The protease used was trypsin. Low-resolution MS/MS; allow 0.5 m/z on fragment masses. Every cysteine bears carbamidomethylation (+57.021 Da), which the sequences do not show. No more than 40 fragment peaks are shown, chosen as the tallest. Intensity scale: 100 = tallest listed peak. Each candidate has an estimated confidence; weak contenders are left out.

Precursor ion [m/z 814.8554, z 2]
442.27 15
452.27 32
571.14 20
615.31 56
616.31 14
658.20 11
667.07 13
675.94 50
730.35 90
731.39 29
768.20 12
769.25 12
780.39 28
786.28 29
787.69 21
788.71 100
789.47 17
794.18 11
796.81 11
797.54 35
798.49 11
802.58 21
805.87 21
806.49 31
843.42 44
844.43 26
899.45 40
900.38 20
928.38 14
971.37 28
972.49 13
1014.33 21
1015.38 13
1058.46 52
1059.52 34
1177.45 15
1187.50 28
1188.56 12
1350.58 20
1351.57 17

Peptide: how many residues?
It has 12 residues.

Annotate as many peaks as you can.
y5 (730.35), y4 (615.31), y8 (1058.46), y10 2+ (675.94), y6 (843.42), b7 (899.45), y8 iso1 (1059.52), y3 (452.27), b6 (786.28), y5 iso1 (731.39), y9 (1187.50), y7 (971.37), y6 iso1 (844.43), b8 (1014.33), prec-H2O 2+ (805.87), b7 iso1 (900.38), y10 (1350.58), b4 (571.14), y10 iso1 (1351.57), b9 (1177.45), b3 (442.27), y4 iso1 (616.31), b8 iso1 (1015.38), y7 iso1 (972.49), y9 iso1 (1188.56), b6-NH3 (769.25), b6-H2O (768.20), b5 (658.20)

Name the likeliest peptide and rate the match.
MFYESQIDYYNR [near certain, 99%]

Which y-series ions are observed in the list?
y3, y4, y5, y6, y7, y8, y9 and y10.

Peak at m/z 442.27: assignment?
m/z 442.27: b3, the first 3 residues (MFY), charge 1+.

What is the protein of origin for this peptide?
Ras GTPase-activating-like protein IQGAP1 (A0A8W8HRH0), residues 1514 to 1525 (other genes whose proteins hold it: 3).